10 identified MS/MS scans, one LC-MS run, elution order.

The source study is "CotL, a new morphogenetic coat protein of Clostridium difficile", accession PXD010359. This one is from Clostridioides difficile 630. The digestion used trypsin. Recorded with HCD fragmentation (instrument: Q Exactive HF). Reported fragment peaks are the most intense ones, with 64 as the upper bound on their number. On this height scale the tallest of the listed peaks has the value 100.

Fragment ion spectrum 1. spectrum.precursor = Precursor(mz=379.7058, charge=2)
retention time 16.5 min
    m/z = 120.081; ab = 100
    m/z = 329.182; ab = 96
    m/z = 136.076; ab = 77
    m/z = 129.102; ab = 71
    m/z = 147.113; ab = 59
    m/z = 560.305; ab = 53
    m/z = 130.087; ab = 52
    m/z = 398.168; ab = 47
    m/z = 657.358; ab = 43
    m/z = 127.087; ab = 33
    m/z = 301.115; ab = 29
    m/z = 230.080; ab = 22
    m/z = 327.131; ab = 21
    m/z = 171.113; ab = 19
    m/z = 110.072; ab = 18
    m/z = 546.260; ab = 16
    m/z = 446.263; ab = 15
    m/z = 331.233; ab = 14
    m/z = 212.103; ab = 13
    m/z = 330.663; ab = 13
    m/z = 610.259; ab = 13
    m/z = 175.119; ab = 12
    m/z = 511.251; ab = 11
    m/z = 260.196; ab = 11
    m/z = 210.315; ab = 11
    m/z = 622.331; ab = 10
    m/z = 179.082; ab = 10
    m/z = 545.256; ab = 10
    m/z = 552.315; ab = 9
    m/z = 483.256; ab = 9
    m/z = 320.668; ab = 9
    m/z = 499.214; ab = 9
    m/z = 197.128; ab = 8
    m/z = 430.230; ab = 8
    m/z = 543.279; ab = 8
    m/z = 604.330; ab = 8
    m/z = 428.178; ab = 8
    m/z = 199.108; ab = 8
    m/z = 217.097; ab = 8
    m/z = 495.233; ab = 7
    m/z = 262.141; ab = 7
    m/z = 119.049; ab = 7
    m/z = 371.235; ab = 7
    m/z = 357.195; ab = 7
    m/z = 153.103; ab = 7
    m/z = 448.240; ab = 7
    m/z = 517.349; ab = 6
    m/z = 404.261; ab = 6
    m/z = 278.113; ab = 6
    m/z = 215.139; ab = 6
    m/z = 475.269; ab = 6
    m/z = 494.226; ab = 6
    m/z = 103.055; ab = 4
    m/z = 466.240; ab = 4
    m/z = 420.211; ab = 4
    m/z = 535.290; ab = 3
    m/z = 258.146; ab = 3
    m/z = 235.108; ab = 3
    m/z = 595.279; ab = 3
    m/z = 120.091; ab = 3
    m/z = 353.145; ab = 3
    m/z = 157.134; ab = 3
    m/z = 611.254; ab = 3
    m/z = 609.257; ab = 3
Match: TPNDAIK
Certainty: 0.99
Share of listed intensity explained: 53%; Order taken from the database: none
Ion assignments:
- 129.102: y1-H2O
- 130.087: y1-NH3
- 147.113: y1
- 171.113: a2
- 199.108: b2
- 260.196: y2
- 301.115: internal-NDA
- 320.668: y6-NH3 2+
- 327.131: internal-PND
- 329.182: y6 2+
- 331.233: y3
- 398.168: internal-PNDA
- 428.178: b4
- 446.263: y4
- 499.214: b5
- 511.251: internal-PNDAI
- 543.279: y5-NH3
- 560.305: y5
- 595.279: b6-NH3
- 657.358: y6

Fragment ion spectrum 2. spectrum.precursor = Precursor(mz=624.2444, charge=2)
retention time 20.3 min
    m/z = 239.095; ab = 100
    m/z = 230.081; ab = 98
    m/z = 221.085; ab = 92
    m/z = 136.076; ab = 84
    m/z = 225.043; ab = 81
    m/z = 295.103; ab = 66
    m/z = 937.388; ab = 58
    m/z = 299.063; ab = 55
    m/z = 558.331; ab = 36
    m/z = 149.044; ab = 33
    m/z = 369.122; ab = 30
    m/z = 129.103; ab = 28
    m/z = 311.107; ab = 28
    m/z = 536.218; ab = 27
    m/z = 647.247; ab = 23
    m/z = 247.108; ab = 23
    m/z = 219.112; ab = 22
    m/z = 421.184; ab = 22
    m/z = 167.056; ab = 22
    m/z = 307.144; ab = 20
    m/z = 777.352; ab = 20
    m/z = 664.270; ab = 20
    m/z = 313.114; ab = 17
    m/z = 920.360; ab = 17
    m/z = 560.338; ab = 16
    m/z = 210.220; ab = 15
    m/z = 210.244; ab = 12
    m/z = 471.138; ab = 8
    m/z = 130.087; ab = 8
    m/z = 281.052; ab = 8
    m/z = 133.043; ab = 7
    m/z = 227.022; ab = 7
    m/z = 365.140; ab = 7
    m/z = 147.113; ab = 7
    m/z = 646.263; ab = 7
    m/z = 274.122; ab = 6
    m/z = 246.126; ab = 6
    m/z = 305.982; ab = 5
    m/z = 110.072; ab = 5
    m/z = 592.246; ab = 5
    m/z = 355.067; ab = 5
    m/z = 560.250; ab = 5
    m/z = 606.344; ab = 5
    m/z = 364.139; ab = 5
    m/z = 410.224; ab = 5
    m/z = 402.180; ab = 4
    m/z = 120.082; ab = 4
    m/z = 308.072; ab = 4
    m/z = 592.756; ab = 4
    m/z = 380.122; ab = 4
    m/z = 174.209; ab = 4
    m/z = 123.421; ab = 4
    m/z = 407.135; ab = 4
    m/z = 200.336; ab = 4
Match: YM[Oxidation]C[Carbamidomethyl]LQDNC[Carbamidomethyl]K
Certainty: 0.99
Share of listed intensity explained: 34%; Order taken from the database: Y1-M2
Ion assignments:
- 129.103: y1-H2O
- 130.087: y1-NH3
- 133.043: imm C(cam)
- 136.076: imm Y
- 147.113: y1
- 247.108: b2-CH4SO
- 307.144: y2
- 311.107: b2
- 402.180: internal-C[Carbamidomethyl]LQ
- 421.184: y3
- 471.138: b3
- 536.218: y4
- 592.246: prec-CH4SO 2+
- 646.263: y5-H2O
- 647.247: y5-NH3
- 664.270: y5
- 777.352: y6
- 920.360: y7-NH3
- 937.388: y7

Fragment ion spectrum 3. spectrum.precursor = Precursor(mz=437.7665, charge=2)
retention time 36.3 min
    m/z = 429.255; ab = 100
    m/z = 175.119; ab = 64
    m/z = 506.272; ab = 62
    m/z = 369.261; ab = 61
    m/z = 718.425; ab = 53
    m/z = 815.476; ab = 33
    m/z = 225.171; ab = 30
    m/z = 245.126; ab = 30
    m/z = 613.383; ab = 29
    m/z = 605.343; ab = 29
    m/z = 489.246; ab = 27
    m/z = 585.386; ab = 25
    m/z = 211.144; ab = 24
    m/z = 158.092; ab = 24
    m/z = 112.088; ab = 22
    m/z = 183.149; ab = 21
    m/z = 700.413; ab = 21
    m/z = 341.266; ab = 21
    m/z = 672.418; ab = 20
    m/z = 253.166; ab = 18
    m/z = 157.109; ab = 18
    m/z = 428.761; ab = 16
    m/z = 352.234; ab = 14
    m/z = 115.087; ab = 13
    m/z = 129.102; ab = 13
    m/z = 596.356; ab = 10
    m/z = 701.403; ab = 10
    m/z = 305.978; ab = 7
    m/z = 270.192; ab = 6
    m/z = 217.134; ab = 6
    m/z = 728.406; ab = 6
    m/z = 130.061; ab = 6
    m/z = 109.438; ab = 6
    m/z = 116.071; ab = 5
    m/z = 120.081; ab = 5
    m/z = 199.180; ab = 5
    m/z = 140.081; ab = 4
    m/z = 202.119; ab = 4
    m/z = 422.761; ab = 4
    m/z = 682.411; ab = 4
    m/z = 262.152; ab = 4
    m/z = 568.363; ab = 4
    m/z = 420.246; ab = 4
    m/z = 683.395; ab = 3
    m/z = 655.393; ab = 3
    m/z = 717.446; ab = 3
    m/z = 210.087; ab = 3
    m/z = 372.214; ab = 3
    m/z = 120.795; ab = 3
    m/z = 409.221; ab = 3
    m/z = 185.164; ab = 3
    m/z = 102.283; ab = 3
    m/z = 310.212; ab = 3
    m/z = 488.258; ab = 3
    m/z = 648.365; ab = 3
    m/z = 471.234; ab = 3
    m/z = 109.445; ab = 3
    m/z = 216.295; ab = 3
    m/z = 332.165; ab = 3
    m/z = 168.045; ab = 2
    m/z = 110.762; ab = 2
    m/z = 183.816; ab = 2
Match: RLVPFSR
Certainty: 0.99
Share of listed intensity explained: 75%; Order taken from the database: none
Ion assignments:
- 112.088: imm R-NH3
- 120.081: imm F
- 157.109: y1-H2O
- 158.092: y1-NH3
- 175.119: y1
- 245.126: y2-NH3
- 253.166: b2-NH3
- 262.152: y2
- 270.192: b2
- 310.212: internal-LVP
- 341.266: a3
- 352.234: b3-NH3
- 369.261: b3
- 409.221: y3
- 428.761: prec-H2O 2+
- 429.255: prec-NH3 2+
- 488.258: y4-H2O
- 489.246: y4-NH3
- 506.272: y4
- 585.386: a5
- 596.356: b5-NH3
- 605.343: y5
- 613.383: b5
- 672.418: a6
- 682.411: b6-H2O
- 683.395: b6-NH3
- 700.413: b6
- 701.403: y6-NH3
- 718.425: y6

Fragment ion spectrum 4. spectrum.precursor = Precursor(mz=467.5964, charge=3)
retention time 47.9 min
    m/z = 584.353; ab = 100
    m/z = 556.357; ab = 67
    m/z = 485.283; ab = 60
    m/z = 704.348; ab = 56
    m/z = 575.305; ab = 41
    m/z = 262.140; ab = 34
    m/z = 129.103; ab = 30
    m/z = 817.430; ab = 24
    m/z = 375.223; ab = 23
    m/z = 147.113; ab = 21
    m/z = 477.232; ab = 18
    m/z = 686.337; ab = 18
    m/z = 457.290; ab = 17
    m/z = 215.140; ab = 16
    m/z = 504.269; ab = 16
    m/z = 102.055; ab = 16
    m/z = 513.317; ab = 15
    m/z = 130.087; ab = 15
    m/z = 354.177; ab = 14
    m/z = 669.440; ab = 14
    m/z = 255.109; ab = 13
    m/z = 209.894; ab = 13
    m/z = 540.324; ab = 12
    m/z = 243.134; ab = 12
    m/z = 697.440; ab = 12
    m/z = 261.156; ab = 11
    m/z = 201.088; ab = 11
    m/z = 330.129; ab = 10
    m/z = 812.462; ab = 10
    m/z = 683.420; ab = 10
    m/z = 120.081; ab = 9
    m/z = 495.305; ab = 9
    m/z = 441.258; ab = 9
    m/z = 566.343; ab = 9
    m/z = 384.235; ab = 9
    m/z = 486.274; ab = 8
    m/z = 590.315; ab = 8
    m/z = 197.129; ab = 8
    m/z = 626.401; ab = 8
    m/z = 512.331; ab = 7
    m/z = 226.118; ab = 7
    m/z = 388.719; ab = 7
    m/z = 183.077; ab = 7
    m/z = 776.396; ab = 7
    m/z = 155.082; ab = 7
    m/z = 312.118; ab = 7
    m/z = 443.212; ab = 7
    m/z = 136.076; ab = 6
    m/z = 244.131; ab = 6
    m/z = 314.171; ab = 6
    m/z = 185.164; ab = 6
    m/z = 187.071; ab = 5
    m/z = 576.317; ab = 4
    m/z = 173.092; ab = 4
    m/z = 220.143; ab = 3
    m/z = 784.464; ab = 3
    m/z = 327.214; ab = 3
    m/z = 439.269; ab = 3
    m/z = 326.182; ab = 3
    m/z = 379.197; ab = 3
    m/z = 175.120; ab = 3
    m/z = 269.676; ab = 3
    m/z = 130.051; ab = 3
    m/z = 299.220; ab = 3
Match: RAVGTVIEAELDK
Certainty: 0.99
Share of listed intensity explained: 72%; Order taken from the database: R1-V3
Ion assignments:
- 102.055: imm E
- 129.103: y1-H2O
- 130.087: y1-NH3
- 147.113: y1
- 173.092: internal-EA-CO
- 183.077: internal-EA-H2O
- 201.088: internal-EA
- 215.140: internal-IE-CO
- 243.134: internal-IE
- 244.131: y2-H2O
- 262.140: y2
- 299.220: a3
- 312.118: internal-EAE-H2O
- 314.171: internal-IEA
- 327.214: b3
- 330.129: internal-EAE
- 375.223: y3
- 384.235: b4
- 443.212: internal-IEAE
- 457.290: a5
- 485.283: b5
- 504.269: y4
- 556.357: a6
- 566.343: b6-H2O
- 575.305: y5
- 584.353: b6
- 669.440: a7
- 686.337: y6-H2O
- 697.440: b7
- 704.348: y6
- 817.430: y7

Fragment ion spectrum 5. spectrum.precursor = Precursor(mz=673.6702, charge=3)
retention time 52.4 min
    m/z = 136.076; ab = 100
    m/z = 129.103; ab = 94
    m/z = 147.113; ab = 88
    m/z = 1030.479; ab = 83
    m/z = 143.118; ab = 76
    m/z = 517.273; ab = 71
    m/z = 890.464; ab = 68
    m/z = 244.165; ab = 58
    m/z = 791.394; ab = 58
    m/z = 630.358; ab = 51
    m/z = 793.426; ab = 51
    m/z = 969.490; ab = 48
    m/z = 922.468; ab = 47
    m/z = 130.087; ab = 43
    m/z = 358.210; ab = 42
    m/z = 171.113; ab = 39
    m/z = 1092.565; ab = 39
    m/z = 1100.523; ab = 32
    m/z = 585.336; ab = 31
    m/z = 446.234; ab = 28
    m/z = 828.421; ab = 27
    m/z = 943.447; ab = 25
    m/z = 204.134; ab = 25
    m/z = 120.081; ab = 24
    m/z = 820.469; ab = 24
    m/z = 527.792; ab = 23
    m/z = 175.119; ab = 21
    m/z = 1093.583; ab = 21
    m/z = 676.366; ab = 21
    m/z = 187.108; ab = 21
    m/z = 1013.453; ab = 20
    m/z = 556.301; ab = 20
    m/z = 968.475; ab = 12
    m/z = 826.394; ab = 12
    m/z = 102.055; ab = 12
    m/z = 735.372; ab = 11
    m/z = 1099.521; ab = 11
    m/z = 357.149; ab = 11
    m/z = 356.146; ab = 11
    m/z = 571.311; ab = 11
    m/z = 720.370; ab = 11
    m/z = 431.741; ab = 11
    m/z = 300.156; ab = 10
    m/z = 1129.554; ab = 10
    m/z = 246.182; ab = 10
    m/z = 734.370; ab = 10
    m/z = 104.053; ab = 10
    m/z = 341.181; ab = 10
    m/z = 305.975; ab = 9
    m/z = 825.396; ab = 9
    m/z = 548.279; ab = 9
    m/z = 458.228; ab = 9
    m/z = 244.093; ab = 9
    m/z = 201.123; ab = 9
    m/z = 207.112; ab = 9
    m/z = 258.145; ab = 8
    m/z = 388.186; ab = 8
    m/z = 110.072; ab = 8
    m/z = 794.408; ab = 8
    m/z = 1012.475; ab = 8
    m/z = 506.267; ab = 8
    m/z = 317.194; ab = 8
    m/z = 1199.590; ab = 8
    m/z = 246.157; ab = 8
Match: VDKDLYGVVSDNENINPK
Certainty: 0.99
Share of listed intensity explained: 48%; Order taken from the database: V1-D4, N12-E13, N14-I15
Ion assignments:
- 102.055: imm E
- 129.103: y1-H2O
- 130.087: y1-NH3
- 136.076: imm Y
- 147.113: y1
- 187.108: a2
- 244.093: internal-NE
- 244.165: y2
- 341.181: y3-NH3
- 358.210: y3
- 458.228: b4
- 571.311: b5
- 585.336: y5
- 734.370: b6
- 791.394: b7
- 828.421: y7
- 890.464: b8
- 943.447: y8
- 1012.475: y9-H2O
- 1013.453: y9-NH3
- 1030.479: y9
- 1129.554: y10

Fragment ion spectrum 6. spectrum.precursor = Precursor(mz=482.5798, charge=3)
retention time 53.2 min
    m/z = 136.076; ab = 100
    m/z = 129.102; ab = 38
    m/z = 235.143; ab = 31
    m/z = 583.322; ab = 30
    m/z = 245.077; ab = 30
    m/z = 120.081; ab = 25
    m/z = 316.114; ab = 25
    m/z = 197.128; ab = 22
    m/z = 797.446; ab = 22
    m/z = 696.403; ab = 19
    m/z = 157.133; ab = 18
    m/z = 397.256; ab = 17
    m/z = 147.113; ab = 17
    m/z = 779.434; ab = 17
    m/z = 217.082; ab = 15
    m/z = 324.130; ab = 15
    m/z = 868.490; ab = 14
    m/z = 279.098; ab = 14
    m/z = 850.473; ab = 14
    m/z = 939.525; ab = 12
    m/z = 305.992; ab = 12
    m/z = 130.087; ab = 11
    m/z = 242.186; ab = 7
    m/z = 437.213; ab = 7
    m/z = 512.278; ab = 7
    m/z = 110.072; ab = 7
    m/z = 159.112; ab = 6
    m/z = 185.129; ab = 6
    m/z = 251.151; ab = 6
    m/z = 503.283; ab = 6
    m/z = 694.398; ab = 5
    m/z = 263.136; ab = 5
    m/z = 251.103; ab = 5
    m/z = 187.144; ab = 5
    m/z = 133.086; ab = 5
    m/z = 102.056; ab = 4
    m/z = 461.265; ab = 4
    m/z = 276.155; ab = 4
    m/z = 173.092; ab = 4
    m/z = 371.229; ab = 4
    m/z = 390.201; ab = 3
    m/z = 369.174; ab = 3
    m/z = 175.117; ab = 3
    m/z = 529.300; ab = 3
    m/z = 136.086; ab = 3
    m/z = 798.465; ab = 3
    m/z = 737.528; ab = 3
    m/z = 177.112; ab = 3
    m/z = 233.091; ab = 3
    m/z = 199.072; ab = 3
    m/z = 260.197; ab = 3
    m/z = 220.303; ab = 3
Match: VYDEAATIADHLK
Certainty: 0.99
Share of listed intensity explained: 80%; Order taken from the database: V1-Y2, D3-E4
Ion assignments:
- 102.056: imm E
- 110.072: imm H
- 129.102: y1-H2O
- 130.087: y1-NH3
- 136.076: imm Y
- 147.113: y1
- 157.133: internal-IA-CO
- 173.092: internal-AT
- 185.129: internal-IA
- 217.082: internal-DE-CO
- 235.143: a2
- 242.186: y2-H2O
- 245.077: internal-DE
- 251.103: internal-YD-CO
- 251.151: internal-HL
- 260.197: y2
- 263.136: b2
- 279.098: internal-YD
- 316.114: internal-DEA
- 324.130: internal-ADH
- 397.256: y3
- 437.213: internal-IADH
- 461.265: y9-H2O 2+
- 512.278: y4
- 583.322: y5
- 696.403: y6
- 779.434: y7-H2O
- 797.446: y7
- 850.473: y8-H2O
- 868.490: y8
- 939.525: y9

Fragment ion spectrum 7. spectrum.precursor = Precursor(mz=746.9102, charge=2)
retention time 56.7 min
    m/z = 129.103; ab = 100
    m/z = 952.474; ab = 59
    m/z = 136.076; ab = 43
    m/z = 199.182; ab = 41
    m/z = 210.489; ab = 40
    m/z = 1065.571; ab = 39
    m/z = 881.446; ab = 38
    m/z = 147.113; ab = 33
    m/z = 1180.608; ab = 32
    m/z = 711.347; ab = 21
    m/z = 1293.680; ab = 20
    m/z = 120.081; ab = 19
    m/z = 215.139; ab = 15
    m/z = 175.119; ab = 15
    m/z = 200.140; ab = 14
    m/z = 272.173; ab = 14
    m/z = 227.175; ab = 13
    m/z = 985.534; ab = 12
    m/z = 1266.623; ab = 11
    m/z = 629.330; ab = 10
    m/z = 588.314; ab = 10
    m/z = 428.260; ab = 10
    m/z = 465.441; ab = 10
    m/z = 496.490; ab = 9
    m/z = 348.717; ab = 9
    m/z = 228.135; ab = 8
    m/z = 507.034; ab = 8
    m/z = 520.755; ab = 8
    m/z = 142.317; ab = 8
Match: KALDLAGLSQYSAR
Certainty: 0.99
Share of listed intensity explained: 42%; Order taken from the database: K1-A2, G7-L8, S9-A13
Ion assignments:
- 136.076: imm Y
- 175.119: y1
- 200.140: b2
- 711.347: y6
- 881.446: y8
- 952.474: y9
- 1065.571: y10
- 1180.608: y11
- 1293.680: y12

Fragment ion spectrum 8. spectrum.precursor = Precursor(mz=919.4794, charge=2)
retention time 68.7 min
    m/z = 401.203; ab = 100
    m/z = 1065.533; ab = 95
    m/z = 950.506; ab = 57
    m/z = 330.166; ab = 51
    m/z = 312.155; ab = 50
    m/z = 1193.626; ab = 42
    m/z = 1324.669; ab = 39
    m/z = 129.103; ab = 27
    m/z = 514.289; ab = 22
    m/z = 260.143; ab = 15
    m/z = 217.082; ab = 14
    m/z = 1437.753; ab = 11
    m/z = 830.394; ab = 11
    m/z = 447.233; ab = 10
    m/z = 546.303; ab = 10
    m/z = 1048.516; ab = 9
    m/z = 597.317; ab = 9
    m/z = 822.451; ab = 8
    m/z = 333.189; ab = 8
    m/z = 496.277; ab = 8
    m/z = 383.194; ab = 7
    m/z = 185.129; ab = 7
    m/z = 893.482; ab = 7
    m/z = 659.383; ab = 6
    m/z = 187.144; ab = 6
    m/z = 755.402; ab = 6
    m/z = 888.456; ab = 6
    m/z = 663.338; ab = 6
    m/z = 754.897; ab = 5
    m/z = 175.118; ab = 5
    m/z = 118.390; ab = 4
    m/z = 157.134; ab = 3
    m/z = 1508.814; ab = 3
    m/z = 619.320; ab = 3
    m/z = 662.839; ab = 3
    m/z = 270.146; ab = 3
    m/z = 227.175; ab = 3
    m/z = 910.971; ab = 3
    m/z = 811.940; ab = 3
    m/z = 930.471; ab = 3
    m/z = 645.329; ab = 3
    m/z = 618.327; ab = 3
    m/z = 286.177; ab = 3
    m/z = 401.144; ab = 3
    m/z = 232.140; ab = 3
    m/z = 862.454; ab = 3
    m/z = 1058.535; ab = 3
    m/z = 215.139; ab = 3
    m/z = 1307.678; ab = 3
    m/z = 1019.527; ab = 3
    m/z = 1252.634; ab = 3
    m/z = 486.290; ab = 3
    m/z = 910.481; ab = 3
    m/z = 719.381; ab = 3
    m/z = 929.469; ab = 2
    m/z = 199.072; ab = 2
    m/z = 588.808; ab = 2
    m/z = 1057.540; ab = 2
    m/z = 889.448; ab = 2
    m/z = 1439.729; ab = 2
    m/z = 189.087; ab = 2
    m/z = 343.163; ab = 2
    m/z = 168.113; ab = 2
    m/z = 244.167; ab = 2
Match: DTLAIMKDGAYIVNTGR
Certainty: 0.99
Share of listed intensity explained: 86%; Order taken from the database: D1-T2
Ion assignments:
- 157.134: internal-LA-CO
- 175.118: y1
- 185.129: internal-LA
- 187.144: internal-TL-CO
- 189.087: a2
- 199.072: b2-H2O
- 215.139: internal-TL
- 217.082: b2
- 232.140: y2
- 260.143: internal-MK
- 286.177: internal-TLA
- 312.155: b3-H2O
- 330.166: b3
- 333.189: y3
- 383.194: b4-H2O
- 401.203: b4
- 447.233: y4
- 486.290: a5
- 496.277: b5-H2O
- 514.289: b5
- 546.303: y5
- 588.808: y11-NH3 2+
- 597.317: y11 2+
- 645.329: b6
- 659.383: y6
- 662.839: y12 2+
- 719.381: y13 2+
- 754.897: y14 2+
- 755.402: y14 2+ iso1
- 822.451: y7
- 888.456: b8
- 893.482: y8
- 910.481: prec-H2O 2+
- 910.971: prec-NH3 2+
- 950.506: y9
- 1048.516: y10-NH3
- 1065.533: y10
- 1193.626: y11
- 1324.669: y12
- 1437.753: y13

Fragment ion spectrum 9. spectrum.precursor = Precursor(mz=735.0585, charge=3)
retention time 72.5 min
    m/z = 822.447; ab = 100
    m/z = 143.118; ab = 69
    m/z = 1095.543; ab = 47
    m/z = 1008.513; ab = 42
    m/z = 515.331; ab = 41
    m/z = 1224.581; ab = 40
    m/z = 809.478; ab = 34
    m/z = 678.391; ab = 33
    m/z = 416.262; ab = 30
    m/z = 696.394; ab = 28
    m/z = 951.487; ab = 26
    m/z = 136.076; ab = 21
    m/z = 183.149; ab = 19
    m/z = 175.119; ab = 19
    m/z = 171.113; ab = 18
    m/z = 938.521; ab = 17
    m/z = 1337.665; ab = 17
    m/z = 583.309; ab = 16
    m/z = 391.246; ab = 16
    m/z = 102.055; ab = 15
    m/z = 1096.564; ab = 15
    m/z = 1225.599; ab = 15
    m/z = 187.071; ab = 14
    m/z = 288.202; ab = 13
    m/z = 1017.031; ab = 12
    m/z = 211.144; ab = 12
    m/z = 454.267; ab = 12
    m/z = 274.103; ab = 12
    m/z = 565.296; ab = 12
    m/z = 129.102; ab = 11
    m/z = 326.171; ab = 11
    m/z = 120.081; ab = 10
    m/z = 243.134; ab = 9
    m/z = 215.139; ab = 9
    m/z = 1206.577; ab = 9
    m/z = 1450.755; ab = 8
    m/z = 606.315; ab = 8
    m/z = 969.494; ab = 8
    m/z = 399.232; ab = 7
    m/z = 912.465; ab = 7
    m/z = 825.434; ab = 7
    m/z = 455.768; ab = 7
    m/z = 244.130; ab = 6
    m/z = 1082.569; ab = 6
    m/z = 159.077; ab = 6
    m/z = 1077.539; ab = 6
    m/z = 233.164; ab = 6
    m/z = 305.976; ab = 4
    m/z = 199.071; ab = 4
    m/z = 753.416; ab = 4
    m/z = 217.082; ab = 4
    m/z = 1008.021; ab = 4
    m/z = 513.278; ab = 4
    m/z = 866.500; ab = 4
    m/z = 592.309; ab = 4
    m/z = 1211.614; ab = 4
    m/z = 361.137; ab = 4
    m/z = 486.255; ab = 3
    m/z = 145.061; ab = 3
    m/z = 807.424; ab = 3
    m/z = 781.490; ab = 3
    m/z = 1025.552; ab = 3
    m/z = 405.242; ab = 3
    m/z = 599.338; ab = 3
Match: AVPLDKELIESGESGYVQLR
Certainty: 0.99
Share of listed intensity explained: 78%; Order taken from the database: A1-V2, P3-E7, S14-G15
Ion assignments:
- 102.055: imm E
- 136.076: imm Y
- 143.118: a2
- 145.061: internal-SG
- 159.077: internal-GE-CO
- 171.113: b2
- 175.119: y1
- 183.149: internal-PL-CO
- 187.071: internal-GE
- 199.071: internal-ES-H2O
- 211.144: internal-PL
- 215.139: internal-EL-CO
- 217.082: internal-ES
- 243.134: internal-EL
- 244.130: internal-DK
- 274.103: internal-ESG
- 288.202: y2
- 326.171: internal-PLD
- 361.137: internal-SGES
- 399.232: y3-NH3
- 416.262: y3
- 454.267: internal-PLDK
- 486.255: internal-LDKE
- 515.331: y4
- 583.309: internal-PLDKE
- 678.391: y5
- 696.394: internal-PLDKEL
- 753.416: b7
- 822.447: y7
- 866.500: b8
- 951.487: y8
- 1008.021: y18-H2O 2+
- 1008.513: y9
- 1017.031: y18 2+
- 1077.539: y10-H2O
- 1095.543: y10
- 1206.577: y11-H2O
- 1224.581: y11
- 1337.665: y12
- 1450.755: y13

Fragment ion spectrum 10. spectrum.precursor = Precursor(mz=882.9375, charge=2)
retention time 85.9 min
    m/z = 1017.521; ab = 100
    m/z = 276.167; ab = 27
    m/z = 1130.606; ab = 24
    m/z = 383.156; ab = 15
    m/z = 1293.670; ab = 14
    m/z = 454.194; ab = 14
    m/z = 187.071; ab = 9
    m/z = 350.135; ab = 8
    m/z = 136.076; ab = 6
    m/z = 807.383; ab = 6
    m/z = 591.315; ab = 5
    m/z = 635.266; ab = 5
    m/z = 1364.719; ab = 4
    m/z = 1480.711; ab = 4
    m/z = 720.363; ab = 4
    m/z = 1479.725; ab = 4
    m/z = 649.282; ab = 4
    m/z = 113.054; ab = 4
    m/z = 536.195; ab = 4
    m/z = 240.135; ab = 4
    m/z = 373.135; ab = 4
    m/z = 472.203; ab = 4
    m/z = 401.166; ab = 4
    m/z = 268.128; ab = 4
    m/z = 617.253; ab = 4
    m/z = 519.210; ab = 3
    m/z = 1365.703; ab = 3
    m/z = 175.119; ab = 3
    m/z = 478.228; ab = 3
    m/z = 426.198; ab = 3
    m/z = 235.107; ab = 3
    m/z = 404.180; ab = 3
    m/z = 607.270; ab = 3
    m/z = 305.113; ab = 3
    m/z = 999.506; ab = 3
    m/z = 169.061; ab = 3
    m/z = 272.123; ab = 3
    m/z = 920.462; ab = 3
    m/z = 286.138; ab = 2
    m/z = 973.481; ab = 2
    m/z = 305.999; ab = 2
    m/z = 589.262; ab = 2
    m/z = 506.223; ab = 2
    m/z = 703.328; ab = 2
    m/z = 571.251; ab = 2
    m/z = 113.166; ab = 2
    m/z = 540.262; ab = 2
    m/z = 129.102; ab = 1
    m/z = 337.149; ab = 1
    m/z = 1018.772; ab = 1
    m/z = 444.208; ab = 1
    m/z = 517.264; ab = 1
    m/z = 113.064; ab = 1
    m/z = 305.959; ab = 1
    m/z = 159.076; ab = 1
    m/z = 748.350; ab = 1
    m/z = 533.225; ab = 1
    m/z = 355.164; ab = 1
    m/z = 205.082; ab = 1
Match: EGVDAYLPISELSDTR
Certainty: 0.99
Share of listed intensity explained: 79%; Order taken from the database: E1-G2, S10-E11, S13-D14
Ion assignments:
- 136.076: imm Y
- 159.076: a2
- 169.061: b2-H2O
- 175.119: y1
- 187.071: b2
- 235.107: internal-AY
- 268.128: b3-H2O
- 272.123: internal-GVD
- 276.167: y2
- 286.138: b3
- 350.135: internal-DAY
- 383.156: b4-H2O
- 401.166: b4
- 444.208: a5
- 454.194: b5-H2O
- 472.203: b5
- 478.228: y4
- 591.315: y5
- 607.270: a6
- 617.253: b6-H2O
- 635.266: b6
- 703.328: y6-NH3
- 748.350: b7
- 807.383: y7
- 920.462: y8
- 999.506: y9-H2O
- 1017.521: y9
- 1130.606: y10
- 1293.670: y11
- 1479.725: y13